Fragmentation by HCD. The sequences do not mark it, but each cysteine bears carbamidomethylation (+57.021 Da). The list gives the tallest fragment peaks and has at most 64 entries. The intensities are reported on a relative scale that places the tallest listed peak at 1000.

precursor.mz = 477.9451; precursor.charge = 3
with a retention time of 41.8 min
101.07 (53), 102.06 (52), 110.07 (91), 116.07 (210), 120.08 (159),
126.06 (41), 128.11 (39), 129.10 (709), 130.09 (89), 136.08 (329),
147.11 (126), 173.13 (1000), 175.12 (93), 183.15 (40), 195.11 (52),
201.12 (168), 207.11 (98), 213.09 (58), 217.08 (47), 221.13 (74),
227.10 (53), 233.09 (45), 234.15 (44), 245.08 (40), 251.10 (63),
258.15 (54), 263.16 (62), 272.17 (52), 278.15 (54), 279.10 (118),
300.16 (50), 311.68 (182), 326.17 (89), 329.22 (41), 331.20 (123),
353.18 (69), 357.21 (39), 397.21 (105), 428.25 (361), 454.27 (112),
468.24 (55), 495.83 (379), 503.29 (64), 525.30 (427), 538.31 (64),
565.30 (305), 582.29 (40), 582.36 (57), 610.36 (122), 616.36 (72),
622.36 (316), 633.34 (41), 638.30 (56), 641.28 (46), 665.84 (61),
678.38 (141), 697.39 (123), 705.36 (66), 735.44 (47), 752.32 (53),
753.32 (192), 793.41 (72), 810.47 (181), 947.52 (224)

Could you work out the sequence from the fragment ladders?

The 3+ precursor ion, m/z 477.9451, has neutral mass 1430.813 Da.

y ions: C-terminus first, starting mass water plus a proton (19.018):
y1 147.11: +128.09 = K
y2 234.15: +87.04 = S
y3 331.20: +97.05 = P
y4 428.25: +97.05 = P
y5 525.30: +97.05 = P
y6 622.36: +97.06 = P
y7 735.44: +113.08 = L/I
y9 947.52: +212.08 = tentatively D + P, order unknown
How far from the last y ion to MH+? 484.30 = an unresolved gap

Stepping through the b ions from the N-terminus, beginning from a proton (1.007):
b2 201.12: +200.11 = tentatively L/I + S, or T + V, order unknown
b3 258.15: +57.03 = G
b4 357.21: +99.06 = V
b6 582.36: +225.15 = tentatively K + P, order unknown
b7 697.39: +115.03 = D
b8 810.47: +113.08 = L/I

From b 357.21, y 947.52 and the neutral mass: 128.10 = K
From b 582.36, y 947.52 and the neutral mass: 97.05 = P

Result: [gap 200.11]GVKPDLPPPPSK, incomplete where a mass is shown. Read L as L or I.

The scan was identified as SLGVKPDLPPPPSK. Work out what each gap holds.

The gap of 200.11 is SL, calculated 200.116.
Its calculated mass is 1430.813 Da, and the precursor gives 1430.813.

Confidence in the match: 0.99
Fragment matches:
  129.10 y1-H2O
  130.09 y1-NH3
  147.11 y1
  173.13 a2
  195.11 PP internal
  201.12 b2
  213.09 PD internal
  234.15 y2
  258.15 b3
  263.16 y5++
  311.68 y6++
  326.17 PDL internal
  329.22 a4
  331.20 y3
  357.21 b4
  428.25 y4
  454.27 b9++
  525.30 y5
  538.31 y10++
  582.36 b6
  616.36 y12++
  622.36 y6
  697.39 b7
  735.44 y7
  810.47 b8
  947.52 y9